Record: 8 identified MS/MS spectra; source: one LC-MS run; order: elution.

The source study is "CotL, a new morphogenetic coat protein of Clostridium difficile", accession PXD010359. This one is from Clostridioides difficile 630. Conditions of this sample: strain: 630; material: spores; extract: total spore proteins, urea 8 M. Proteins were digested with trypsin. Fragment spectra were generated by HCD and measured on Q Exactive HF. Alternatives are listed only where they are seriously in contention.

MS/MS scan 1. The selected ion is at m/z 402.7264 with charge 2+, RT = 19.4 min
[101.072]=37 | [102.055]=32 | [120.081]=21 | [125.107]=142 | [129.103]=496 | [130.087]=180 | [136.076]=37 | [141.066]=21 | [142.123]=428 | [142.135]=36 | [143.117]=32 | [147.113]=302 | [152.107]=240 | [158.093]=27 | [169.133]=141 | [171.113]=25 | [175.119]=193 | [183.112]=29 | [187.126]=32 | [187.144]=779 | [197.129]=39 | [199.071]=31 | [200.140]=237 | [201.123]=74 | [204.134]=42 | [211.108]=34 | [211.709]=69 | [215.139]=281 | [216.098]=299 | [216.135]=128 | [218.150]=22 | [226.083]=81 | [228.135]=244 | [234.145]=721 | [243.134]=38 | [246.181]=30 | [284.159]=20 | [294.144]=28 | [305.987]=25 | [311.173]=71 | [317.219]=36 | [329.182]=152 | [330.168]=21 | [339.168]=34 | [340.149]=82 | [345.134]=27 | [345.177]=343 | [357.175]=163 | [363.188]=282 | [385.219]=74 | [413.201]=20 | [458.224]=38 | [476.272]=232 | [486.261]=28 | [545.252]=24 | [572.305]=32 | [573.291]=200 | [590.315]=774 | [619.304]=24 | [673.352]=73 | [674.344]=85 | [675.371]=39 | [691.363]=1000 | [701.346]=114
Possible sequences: {"LTNLESK": "firm"}
Mods: none
Chemical formula: C34H61N9O13
Precursor error: -0.8 ppm
Protein match: Valine--tRNA ligase (valS, Q180A1)
Residues: 880-886
Explained peaks:
* 691.363 = y6+
* 187.144 = a2+
* 590.315 = y5+
* 234.145 = y2+
* 129.103 = y1-H2O+
* 345.177 = y3-H2O+
* 147.113 = y1+
* 216.098 = int(TN)
* 363.188 = y3+
* 215.139 = b2+
* 228.135 = int(NL)
* 200.140 = int(NL-CO)
* 476.272 = y4+
* 573.291 = y5-NH3+
* 130.087 = y1-NH3+
* 357.175 = int(NLE)
* 329.182 = b3+
* 216.135 = y2-H2O+
* 673.352 = y6-H2O+
* 311.173 = b3-H2O+
* 197.129 = b2-H2O+
* 243.134 = int(LE)
* 458.224 = int(TNLE)
* 339.168 = int(NLE-H2O)
* 572.305 = y5-H2O+
* 102.055 = imm. E
* 330.168 = int(LES)

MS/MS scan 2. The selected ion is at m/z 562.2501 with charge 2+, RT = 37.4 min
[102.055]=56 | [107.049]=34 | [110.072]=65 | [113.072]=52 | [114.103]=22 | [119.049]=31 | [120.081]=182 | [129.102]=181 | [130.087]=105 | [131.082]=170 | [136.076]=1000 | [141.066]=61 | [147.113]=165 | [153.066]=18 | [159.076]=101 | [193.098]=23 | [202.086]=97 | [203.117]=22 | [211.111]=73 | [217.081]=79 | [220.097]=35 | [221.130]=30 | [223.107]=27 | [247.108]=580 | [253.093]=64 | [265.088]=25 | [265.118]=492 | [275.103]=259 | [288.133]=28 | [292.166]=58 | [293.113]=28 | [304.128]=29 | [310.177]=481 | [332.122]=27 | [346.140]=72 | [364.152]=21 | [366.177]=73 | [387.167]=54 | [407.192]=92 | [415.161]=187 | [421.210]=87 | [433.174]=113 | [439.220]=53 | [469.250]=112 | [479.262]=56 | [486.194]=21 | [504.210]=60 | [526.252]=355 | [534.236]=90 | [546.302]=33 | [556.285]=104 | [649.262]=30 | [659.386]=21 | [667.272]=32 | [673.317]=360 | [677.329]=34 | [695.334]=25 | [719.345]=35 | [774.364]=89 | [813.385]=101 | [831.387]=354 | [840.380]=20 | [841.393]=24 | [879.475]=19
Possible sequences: {"EYGTFSEYK": "firm"}
Mods: none
Chemical formula: C52H70N10O18
Precursor error: -1.2 ppm
Protein match: Vitamin B12-dependent ribonucleotide reductase (CD630_12610, Q18BC3)
Residues: 475-483
Explained peaks:
* 136.076 = imm. Y
* 265.118 = a2+
* 310.177 = y2+
* 673.317 = y5+
* 526.252 = y4+
* 831.387 = y7+
* 275.103 = b2-H2O+
* 120.081 = imm. F
* 129.102 = y1-H2O+
* 131.082 = int(GT-CO)
* 147.113 = y1+
* 433.174 = b4-H2O+
* 130.087 = y1-NH3+
* 813.385 = y7-H2O+
* 159.076 = int(GT)
* 407.192 = y7-H2O++
* 774.364 = y6+
* 421.210 = y3-H2O+
* 217.081 = int(SE)
* 346.140 = int(FSE-H2O)
* 141.066 = int(GT-H2O)
* 292.166 = y2-H2O+
* 102.055 = a1+
* 439.220 = y3+
* 667.272 = b6-H2O+
* 293.113 = b2+
* 332.122 = b3-H2O+
* 364.152 = int(FSE)

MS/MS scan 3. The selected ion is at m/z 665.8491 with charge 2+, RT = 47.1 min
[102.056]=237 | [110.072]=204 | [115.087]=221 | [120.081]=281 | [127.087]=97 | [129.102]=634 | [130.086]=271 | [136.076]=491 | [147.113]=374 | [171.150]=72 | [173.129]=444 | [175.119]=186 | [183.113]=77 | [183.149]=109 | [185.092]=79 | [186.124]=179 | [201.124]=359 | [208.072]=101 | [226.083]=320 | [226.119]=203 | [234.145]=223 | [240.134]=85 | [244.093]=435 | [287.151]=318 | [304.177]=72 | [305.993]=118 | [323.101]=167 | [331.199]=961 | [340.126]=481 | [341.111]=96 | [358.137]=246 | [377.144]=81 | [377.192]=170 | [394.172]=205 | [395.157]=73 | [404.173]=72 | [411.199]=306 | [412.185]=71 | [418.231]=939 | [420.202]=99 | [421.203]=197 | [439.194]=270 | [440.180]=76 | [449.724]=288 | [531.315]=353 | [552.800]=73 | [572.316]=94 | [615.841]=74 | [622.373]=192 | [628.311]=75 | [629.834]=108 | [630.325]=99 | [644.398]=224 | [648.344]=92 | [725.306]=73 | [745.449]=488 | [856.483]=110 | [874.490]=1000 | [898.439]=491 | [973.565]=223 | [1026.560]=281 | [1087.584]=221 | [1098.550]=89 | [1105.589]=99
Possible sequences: {"ENNVETIISPSK": "firm"}
Mods: none
Chemical formula: C56H95N15O22
Precursor error: +4.5 ppm
Protein match: Riboflavin biosynthesis protein RibD (ribD, Q186Q7)
Residues: 265-276
Explained peaks:
* 874.490 = y8+
* 331.199 = y3+
* 418.231 = y4+
* 129.102 = y1-H2O+
* 745.449 = y7+
* 340.126 = b3-H2O+
* 173.129 = int(IS-CO)
* 244.093 = b2+
* 147.113 = y1+
* 201.124 = int(IS)
* 531.315 = y5+
* 226.083 = b2-H2O+
* 130.086 = y1-NH3+
* 439.194 = b4-H2O+
* 358.137 = b3+
* 102.056 = a1+
* 644.398 = y6+
* 973.565 = y9+
* 234.145 = y2+
* 856.483 = y8-H2O+
* 341.111 = b3-NH3+
* 185.092 = int(SP)
* 183.113 = int(IS-H2O)
* 440.180 = b4-NH3+

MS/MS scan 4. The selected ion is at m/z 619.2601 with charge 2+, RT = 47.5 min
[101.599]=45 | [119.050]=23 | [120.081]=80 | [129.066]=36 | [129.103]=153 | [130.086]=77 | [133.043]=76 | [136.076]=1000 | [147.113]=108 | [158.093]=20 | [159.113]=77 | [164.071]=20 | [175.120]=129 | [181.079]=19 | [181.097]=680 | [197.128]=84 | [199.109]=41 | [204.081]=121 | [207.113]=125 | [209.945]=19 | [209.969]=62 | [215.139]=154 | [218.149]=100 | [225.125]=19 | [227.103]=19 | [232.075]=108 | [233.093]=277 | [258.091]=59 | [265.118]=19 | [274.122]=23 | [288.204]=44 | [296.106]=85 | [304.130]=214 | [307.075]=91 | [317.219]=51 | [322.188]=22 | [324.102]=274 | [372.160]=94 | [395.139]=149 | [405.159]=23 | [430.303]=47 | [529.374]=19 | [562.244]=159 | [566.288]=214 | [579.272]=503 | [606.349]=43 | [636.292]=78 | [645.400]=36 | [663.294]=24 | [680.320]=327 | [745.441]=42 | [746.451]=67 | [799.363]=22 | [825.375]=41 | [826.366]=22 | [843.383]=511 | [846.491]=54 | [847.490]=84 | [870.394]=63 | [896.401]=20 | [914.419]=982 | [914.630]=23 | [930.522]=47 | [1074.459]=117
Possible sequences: {"YC[Carbamidomethyl]AYTPC[Carbamidomethyl]FR": "firm"}
Mods: carbamidomethylation on C2 and carbamidomethylation on C7
Chemical formula: C55H76N14O15S2
Precursor error: +0.0 ppm
Protein match: Serine--tRNA ligase (serS1, Q18C97)
Residues: 254-262
Explained peaks:
* 136.076 = imm. Y
* 914.419 = y7+
* 181.097 = int(TP-H2O)
* 843.383 = y6+
* 579.272 = y4+
* 680.320 = y5+
* 324.102 = b2+
* 562.244 = y4-NH3+
* 395.139 = b3+
* 175.120 = y1+
* 204.081 = int(C[Carbamidomethyl]A-CO)
* 1074.459 = y8+
* 232.075 = int(C[Carbamidomethyl]A)
* 296.106 = a2+
* 120.081 = imm. F
* 133.043 = imm. C(cam)
* 258.091 = int(PC[Carbamidomethyl])
* 199.109 = int(TP)
* 825.375 = y6-H2O+
* 663.294 = y5-NH3+
* 405.159 = int(PC[Carbamidomethyl]F)
* 322.188 = y2+
* 896.401 = y7-H2O+
* 158.093 = y1-NH3+
* 265.118 = int(YT)

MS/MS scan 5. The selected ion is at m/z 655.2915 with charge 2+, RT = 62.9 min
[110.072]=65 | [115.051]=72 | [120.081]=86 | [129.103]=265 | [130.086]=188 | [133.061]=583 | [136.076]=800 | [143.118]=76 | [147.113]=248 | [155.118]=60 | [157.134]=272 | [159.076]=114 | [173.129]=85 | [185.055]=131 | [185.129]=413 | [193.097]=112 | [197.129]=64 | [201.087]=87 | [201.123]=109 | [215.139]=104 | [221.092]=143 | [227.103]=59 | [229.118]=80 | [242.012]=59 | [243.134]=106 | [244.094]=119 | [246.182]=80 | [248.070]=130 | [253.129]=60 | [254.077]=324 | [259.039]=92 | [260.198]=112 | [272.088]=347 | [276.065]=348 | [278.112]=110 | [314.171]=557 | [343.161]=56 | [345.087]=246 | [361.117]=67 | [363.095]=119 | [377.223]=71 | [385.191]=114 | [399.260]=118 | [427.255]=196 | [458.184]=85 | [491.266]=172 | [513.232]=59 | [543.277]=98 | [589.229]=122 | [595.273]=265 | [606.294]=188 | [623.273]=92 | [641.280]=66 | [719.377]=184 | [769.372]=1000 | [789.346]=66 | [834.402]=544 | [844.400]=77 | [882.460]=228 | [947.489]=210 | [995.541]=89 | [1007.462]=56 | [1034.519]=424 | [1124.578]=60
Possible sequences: {"DC[Carbamidomethyl]SIDIDNMVK": "firm"}
Mods: carbamidomethylation on C2
Chemical formula: C52H88N14O21S2
Precursor error: -0.4 ppm
Protein match: Aminotransferase (aspC, Q18CJ7)
Residues: 282-292
Explained peaks:
* 834.402 = y7+
* 1034.519 = y9+
* 276.065 = b2+
* 129.103 = y1-H2O+
* 147.113 = y1+
* 345.087 = b3-H2O+
* 947.489 = y8+
* 130.086 = y1-NH3+
* 606.294 = y5+
* 719.377 = y6+
* 491.266 = y4+
* 248.070 = a2+
* 363.095 = b3+
* 246.182 = y2+
* 377.223 = y3+
* 361.117 = int(DNM)
* 343.161 = int(IDN)

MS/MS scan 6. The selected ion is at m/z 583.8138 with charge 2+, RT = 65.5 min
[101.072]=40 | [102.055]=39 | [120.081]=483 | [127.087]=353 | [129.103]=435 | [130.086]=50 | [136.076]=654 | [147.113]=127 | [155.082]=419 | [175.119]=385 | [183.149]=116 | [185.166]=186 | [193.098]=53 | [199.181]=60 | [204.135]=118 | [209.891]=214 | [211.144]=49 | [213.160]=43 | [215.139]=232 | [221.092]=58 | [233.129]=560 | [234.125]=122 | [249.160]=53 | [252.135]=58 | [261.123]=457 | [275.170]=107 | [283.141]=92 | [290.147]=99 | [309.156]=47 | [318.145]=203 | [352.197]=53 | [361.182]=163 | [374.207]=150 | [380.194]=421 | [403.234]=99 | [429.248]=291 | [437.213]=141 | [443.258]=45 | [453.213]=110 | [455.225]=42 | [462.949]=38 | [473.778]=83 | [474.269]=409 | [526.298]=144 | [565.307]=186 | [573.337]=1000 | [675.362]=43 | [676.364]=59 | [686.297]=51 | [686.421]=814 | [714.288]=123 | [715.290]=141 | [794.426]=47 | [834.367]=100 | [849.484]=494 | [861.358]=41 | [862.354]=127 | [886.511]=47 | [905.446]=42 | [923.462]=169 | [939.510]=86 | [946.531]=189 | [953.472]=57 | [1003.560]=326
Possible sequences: {"YGPYIVLADR": "firm"}
Mods: none
Chemical formula: C55H83N13O15
Precursor error: -0.1 ppm
Protein match: PTS system, fructose/mannitol-family IIAB component (CD630_25560, Q182P4)
Residues: 547-556
Explained peaks:
* 573.337 = y5+
* 686.421 = y6+
* 136.076 = imm. Y
* 233.129 = int(PY-CO)
* 849.484 = y7+
* 261.123 = int(PY)
* 155.082 = int(GP)
* 474.269 = y4+
* 175.119 = y1+
* 127.087 = int(GP-CO)
* 1003.560 = y9+
* 318.145 = b3+
* 946.531 = y8+
* 185.166 = int(IV-CO)
* 361.182 = y3+
* 374.207 = int(PYI)
* 290.147 = y2+
* 473.778 = y8++
* 221.092 = b2+
* 193.098 = a2+
* 213.160 = int(IV)
* 675.362 = b6-H2O+

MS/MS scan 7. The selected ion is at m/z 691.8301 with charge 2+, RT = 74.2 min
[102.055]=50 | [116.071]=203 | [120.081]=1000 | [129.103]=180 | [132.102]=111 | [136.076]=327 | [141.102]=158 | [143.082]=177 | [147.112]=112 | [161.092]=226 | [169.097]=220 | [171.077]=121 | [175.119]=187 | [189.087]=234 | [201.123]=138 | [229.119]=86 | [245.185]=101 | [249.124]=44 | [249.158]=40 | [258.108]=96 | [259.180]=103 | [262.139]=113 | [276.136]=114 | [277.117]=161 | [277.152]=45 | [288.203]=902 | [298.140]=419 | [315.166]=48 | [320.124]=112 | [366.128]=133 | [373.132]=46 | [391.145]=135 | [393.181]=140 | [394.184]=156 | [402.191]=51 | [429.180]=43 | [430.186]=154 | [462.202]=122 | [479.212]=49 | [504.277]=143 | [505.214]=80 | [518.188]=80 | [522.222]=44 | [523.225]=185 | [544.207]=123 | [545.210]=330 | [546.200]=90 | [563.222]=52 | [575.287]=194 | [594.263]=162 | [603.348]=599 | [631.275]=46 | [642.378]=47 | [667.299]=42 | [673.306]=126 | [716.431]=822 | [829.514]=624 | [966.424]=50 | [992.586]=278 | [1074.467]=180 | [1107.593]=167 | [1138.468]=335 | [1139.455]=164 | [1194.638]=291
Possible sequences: {"GDFEDIM[Oxidation]KADIL": "good"}
Mods: oxidation on M7
Chemical formula: C60H95N13O22S
Precursor error: +1.5 ppm
Protein match: Oxidoreductase (CD630_16230, Q186H7)
Residues: 832-843
Explained peaks:
* 120.081 = imm. F
* 1138.468 = b10+
* 1074.467 = b10-CH4SO+
* 320.124 = b3+
* 132.102 = y1+
* 245.185 = y2+
* 102.055 = imm. E
* 642.378 = y6-CH4SO+
Probable second peptide in the scan: STSDYLIVTDLR (2+), giving y1+ 175.119, b2+ 189.087, y2+ 288.203, b4+ 391.145, y4+ 504.277, y5+ 603.348, y6+ 716.431, y7+ 829.514, y10+ 1194.638

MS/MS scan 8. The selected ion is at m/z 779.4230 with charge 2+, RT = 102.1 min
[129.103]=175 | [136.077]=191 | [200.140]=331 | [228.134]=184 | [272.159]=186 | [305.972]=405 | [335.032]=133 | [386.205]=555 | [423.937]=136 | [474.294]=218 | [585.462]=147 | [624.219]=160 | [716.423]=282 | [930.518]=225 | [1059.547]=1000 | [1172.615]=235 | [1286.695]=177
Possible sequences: {"TGLNIEDVLEDIVK": "good"}
Mods: none
Chemical formula: C68H116N16O25
Precursor error: +1.1 ppm
Protein match: Elongation factor 4 (lepA, Q182F4)
Residues: 169-182
Explained peaks:
* 386.205 = b4+
* 200.140 = int(LN-CO)
* 716.423 = y6+
* 930.518 = y8+
* 474.294 = y4+
* 272.159 = b3+
* 228.134 = int(LN)
* 1286.695 = y11+
* 129.103 = y1-H2O+